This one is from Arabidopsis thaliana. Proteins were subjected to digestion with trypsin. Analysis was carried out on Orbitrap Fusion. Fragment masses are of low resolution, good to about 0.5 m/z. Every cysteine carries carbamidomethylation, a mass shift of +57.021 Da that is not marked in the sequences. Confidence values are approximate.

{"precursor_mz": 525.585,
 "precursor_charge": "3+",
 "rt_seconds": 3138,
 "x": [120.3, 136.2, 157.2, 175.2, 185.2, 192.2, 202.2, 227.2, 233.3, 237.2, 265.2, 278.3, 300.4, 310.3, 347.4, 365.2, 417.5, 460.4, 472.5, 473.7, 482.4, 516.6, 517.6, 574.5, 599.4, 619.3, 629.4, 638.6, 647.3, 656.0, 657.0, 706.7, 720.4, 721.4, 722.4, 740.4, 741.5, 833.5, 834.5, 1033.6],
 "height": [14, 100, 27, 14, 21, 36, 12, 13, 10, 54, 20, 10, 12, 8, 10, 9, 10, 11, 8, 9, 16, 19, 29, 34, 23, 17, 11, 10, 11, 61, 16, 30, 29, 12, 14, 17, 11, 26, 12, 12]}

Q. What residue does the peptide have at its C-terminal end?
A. R = arginine.

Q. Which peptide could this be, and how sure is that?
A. YTYNSLLTHFCR
Assignment confidence: 0.99

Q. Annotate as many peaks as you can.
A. {"imm. F": 120.3, "imm. Y": 136.2, "y1-H2O": 157.2, "y1": 175.2, "a2": 237.2, "b2": 265.2, "y4 2+ or y7-H2O 3+": 310.3, "y6 2+": 417.5, "y7 2+": 473.7, "y3": 482.4, "y8 2+": 517.6, "y9 2+": 574.5, "y4": 619.3, "b5": 629.4, "y10 2+": 656.0, "y11 2+": 706.7, "y5": 720.4, "y5 13C": 721.4, "y6": 833.5, "y6 13C": 834.5, "y8": 1033.6}